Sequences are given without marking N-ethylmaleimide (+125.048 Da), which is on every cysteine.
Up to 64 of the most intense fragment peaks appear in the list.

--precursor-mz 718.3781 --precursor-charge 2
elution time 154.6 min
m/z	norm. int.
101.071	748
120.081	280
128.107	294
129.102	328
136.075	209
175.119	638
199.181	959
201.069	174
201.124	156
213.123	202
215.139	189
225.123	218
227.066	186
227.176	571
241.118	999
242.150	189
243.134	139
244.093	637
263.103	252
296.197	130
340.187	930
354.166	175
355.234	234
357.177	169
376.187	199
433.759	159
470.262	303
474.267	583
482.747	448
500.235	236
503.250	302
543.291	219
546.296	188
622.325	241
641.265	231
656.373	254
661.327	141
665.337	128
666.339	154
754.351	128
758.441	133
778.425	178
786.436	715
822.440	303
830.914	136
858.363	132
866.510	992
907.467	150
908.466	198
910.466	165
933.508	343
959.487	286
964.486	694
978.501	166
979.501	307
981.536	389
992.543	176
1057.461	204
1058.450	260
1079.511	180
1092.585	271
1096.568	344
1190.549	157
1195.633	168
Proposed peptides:
1) [Delta:H(2)C(2)]-VDVYFPAIDDKK | 0.35
Measured neutral mass: 1434.742 Da
Fragment matches:
120.08,immonium F
129.10,y1-H2O
136.08,immonium Y
213.12,a2
241.12,b2
340.19,b3
503.25,b4
786.44,y7
933.51,y8
1096.57,y9
1195.63,y10

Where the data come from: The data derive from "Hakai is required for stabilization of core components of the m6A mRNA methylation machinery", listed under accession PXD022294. Derived from Drosophila melanogaster. Recorded for this sample: strain: S2R+; material: cells; genotype: control knockdown (lacZ dsRNA). Digestion protease: trypsin. MS instrument: Q Exactive Plus | fragmentation: HCD.